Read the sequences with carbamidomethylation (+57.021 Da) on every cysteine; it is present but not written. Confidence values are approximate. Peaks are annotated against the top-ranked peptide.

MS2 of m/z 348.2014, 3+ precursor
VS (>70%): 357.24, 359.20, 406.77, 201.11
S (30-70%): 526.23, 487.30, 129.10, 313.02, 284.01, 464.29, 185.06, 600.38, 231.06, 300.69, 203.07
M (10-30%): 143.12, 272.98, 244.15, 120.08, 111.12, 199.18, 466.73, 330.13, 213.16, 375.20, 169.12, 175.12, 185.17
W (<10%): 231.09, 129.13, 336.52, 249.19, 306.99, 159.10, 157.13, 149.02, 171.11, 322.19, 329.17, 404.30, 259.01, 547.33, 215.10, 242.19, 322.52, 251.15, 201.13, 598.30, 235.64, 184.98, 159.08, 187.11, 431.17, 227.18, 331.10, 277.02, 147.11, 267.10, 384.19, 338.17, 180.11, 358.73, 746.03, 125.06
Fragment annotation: 175.12 -> y1, 359.20 -> y3, 180.11 -> y3²⁺, 487.30 -> y4, 244.15 -> y4²⁺, 600.38 -> y5, 300.69 -> y5²⁺, 357.24 -> y6²⁺, 406.77 -> y7²⁺, 464.29 -> y8²⁺, 231.06 -> b2, 330.13 -> b3, 235.64 -> y4-NH3²⁺, 203.07 -> a2, 185.17 -> VL-CO internal, 187.11 -> DV-CO internal, 199.18 -> LI-CO internal, 213.16 -> VL internal, 215.10 -> DV internal, 227.18 -> LI internal, 242.19 -> IK internal
Possible identities:
1. DDVLIKPSR: 0.99
Mods: none | Theoretical neutral mass: 1041.5819 Da | Precursor mass error: +0.5 ppm | Order not fixed by the main ion series: P7-S8

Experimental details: The sample comes from Homo sapiens. Enzyme: trypsin. Precursors were fragmented using HCD.